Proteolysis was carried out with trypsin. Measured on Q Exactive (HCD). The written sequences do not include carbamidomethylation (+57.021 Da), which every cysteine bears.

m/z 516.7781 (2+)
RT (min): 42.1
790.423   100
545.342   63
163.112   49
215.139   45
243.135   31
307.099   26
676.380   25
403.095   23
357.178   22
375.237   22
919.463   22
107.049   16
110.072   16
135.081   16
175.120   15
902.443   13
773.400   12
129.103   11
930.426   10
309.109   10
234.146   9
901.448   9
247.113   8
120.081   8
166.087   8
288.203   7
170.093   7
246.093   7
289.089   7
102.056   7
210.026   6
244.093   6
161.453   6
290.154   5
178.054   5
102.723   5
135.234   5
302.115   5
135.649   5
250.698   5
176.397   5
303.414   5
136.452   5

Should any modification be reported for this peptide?
None.

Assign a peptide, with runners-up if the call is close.
LENMGISIR (high)

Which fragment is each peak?
175.120: y1
288.203: y2
375.237: y3
545.342: y5
676.380: y6
790.423: y7
919.463: y8
243.135: b2
357.178: b3
773.400: y7-NH3
901.448: y8-H2O
902.443: y8-NH3
215.139: a2
244.093: internal EN
246.093: internal NM
102.056: imm E

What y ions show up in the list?
y1, y2, y3, y5, y6, y7 and y8.

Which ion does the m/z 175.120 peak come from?
The ion y1 gives the peak at m/z 175.120; it corresponds to the last residue (R), charge 1+.

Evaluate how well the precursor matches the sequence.
Calculation gives m/z 516.7790, hence an error of -1.7 ppm.

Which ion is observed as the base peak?
Ion: y7. m/z: 790.423. Corresponds to the last 7 residues (NMGISIR), charge 1+.